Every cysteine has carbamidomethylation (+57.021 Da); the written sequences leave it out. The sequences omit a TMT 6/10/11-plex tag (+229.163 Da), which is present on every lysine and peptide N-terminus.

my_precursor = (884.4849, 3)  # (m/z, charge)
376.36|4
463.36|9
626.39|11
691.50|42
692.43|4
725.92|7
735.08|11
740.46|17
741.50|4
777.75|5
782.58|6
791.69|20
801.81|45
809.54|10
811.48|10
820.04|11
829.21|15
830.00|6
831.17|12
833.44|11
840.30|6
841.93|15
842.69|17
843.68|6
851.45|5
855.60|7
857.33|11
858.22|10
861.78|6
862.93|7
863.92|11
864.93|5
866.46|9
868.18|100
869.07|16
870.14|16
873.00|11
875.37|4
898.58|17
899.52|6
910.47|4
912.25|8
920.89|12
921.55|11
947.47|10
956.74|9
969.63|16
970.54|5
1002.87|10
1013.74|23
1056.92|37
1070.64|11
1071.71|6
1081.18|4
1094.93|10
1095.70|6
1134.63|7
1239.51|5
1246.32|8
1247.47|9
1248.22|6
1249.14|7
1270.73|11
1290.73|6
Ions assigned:
691.50: b11^2+
1013.74: b18^2+
791.69: b13^2+
898.58: y6
740.46: y4
969.63: y7
841.93: b14^2+
1270.73: y10
857.33: y15^2+
1070.64: y8
735.08: b12^2+
626.39: y3
811.48: y5
463.36: y2
956.74: b17^2+
725.92: b12-18^2+
1071.71: y8 isotope
782.58: b13-18^2+
899.52: y6 isotope
970.54: y7 isotope
376.36: y1
741.50: y4 isotope
Likeliest peptide: LQRPLTPGSSDSLTASANYSK
Match confidence: confident, 99%
Other possibilities: none close
Modified residues: only the fixed ones | Chemical formula: C109[13C]8H193N29[15N]2O38 | Calculated mass: 2650.4332 Da | Precursor mass error: -0.1 ppm | Backbone bonds with an ion: 11 of 20 | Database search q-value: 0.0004 | Taxon: Homo sapiens | Observed mass: 2650.433 Da

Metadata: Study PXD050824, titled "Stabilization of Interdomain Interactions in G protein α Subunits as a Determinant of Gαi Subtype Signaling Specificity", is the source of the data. Organism(s): Homo sapiens. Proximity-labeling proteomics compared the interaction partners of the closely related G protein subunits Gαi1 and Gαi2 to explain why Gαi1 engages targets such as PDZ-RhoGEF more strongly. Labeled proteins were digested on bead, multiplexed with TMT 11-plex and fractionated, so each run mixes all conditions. The proteins underwent trypsin digestion. Instrument: Orbitrap Fusion; fragmentation: CID. Fragment masses are of low resolution, good to about 0.5 m/z.